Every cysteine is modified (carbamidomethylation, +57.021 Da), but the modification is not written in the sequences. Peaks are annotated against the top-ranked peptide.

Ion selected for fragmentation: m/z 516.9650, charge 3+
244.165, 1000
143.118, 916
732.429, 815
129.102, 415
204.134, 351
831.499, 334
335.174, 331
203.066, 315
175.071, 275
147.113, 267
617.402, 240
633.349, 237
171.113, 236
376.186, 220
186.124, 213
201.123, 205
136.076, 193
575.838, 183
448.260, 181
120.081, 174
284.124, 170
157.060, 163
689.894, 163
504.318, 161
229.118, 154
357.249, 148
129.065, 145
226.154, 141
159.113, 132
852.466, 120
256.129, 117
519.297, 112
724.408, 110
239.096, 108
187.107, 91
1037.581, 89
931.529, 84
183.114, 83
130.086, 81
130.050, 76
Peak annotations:
147.113: y1 +K
204.134: y2 +G
335.174: y3 +M
448.260: y4 +I
724.408: y6 +YL
852.466: y7 +Q
1037.581: y9 +GK
519.297: y9^2
575.838: y10^2 +L
633.349: y11^2 +D
689.894: y12^2 +L
171.113: b2 +GL
129.102: y1-18
130.086: y1-17
186.124: y2-18
187.107: y2-17
143.118: a2
136.076: immonium Y
Matches:
1) GLLDLGKQYLIMGK, 0.99
Calculated monoisotopic mass: 1547.8745 Da; Precursor error: -0.9 ppm; Share of listed intensity explained: 45%; Bonds covered: 10 of 13; Protein's organism: Dicentrarchus labrax

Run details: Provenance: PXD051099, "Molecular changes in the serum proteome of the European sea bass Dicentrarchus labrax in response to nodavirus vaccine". Organism of origin: Dicentrarchus labrax. Serum proteins run briefly into SDS-PAGE, excised as a single band, trypsin digested; peptides separated by reverse-phase nanoLC (Vanquish Neo) and analysed label-free on an Orbitrap Exploris 480. The sample: material: blood serum. The sample was digested using trypsin. Instrument used: Orbitrap Exploris 480.